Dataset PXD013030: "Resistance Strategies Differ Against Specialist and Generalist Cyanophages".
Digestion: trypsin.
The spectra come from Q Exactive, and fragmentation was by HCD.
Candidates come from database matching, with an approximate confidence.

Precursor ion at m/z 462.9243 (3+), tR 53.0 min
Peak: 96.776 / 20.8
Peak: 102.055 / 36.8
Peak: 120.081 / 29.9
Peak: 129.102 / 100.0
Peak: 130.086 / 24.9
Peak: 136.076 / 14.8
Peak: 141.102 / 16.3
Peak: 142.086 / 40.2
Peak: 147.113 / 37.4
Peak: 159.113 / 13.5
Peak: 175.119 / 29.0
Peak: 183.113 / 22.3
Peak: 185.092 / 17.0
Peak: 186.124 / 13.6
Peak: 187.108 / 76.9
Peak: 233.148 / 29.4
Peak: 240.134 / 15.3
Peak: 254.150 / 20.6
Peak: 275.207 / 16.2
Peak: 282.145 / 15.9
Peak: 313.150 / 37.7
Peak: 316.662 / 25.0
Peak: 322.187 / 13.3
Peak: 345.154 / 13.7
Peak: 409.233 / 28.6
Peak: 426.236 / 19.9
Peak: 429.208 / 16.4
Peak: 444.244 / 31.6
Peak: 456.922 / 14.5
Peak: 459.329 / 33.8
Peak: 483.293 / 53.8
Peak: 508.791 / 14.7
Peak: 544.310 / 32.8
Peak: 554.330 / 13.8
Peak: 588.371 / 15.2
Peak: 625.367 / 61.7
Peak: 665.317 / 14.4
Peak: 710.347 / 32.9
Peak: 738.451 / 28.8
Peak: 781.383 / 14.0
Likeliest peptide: EGIAKNDAEALKK
Posterior probability: 99%
Monoisotopic mass: 1385.7514 Da
Share of listed intensity explained: 37%
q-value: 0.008
Order taken from the database: E1-I3, K5-A8, A10-L11
Peak annotations: 102.055 -> a1 | 129.102 -> y1-H2O | 130.086 -> y1-NH3 | 147.113 -> y1 | 275.207 -> y2 | 282.145 -> b3-H2O | 429.208 -> int AKND | 456.922 -> precursor-H2O+++ | 459.329 -> y4 | 508.791 -> y9++ | 544.310 -> y10++ | 588.371 -> y5 | 710.347 -> b7-H2O | 781.383 -> b8-H2O